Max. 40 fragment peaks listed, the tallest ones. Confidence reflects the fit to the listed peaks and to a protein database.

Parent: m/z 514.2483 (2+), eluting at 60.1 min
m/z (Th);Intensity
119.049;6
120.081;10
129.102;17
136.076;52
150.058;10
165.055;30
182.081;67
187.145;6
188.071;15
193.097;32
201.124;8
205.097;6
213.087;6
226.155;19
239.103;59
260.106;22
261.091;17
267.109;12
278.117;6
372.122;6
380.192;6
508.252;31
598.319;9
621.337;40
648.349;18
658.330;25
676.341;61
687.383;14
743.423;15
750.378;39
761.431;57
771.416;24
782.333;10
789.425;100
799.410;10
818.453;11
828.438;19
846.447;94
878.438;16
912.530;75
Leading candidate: HELQLEQM
Assignment confidence: confident, 99%
Formula: C43H70N12O15S | Calculated monoisotopic mass: 1026.4804 Da | Backbone bonds with an ion: 6 of 7 | Source protein: Serine/threonine-protein kinase 10 (STK10, O94804) | Protein's organism: Homo sapiens | Observed mass: 1026.482 Da
Marked peaks:
150.058: y_1
260.106: y_2-H2O
261.091: y_2-NH3
267.109: b_2
278.117: y_2
380.192: b_3
508.252: b_4
621.337: b_5
750.378: b_6
878.438: b_7

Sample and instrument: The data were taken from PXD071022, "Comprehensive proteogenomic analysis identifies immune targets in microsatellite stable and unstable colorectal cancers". The sample was sourced from Homo sapiens. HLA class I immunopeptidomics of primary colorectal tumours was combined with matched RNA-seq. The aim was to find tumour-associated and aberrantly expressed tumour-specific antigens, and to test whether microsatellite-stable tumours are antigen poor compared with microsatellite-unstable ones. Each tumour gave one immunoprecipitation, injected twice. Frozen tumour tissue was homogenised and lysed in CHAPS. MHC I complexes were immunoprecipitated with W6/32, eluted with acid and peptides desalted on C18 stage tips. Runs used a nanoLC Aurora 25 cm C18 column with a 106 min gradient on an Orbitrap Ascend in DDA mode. Sample conditions: material: primary tumor tissue (large intestine); clinical group: colorectal adenocarcinoma; extract: HLA class I peptides (W6/32 immunoprecipitation). Protease: none. The experiment used Orbitrap Ascend as its mass spectrometer.